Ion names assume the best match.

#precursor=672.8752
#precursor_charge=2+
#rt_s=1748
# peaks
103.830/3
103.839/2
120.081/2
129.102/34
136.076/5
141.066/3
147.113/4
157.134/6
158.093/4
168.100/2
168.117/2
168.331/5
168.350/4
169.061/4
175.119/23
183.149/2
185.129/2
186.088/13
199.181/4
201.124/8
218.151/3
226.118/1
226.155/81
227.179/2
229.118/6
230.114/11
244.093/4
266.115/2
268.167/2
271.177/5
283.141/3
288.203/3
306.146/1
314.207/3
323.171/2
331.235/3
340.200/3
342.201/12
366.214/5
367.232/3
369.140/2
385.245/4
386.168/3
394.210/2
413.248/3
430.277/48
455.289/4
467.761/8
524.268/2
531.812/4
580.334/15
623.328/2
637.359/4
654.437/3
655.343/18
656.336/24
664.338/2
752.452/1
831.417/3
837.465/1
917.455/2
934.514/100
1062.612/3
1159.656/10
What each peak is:
175.119 → y1 +R
524.268 → y3 +WY
623.328 → y4 +V
837.465 → y6 +TI
934.514 → y7 +P
467.761 → y7^2+
1062.612 → y8 +K
531.812 → y8^2+
1159.656 → y9 +P
580.334 → y9^2+
637.359 → y10^2+ +N
186.088 → b2 +AN
283.141 → b3 +P
169.061 → b2-NH3
266.115 → b3-NH3
394.210 → b4-NH3
158.093 → a2
314.207 → int(TIV)
340.200 → int(NPK)
136.076 → imm. Y
Plausible peptides:
  ANPKPTIVWYR - firm, 99%
Formula: C64H97N17O15; Monoisotopic mass: 1343.7350 Da; Error: +0.6 ppm; Share of listed intensity explained: 38%; Bonds covered: 8 of 10; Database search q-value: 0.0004; Organism: Psylliodes chrysocephalus; Observed mass: 1343.736 Da; Stretches of unproven order: T6-I7, W9-Y10

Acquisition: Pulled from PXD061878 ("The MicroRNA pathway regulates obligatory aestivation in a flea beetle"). Source organism: Psylliodes chrysocephalus. Experimental condition: material: whole body, adult females (pool of 4). Peptides were produced with trypsin as the protease. Instrument = Q Exactive; fragmentation = HCD.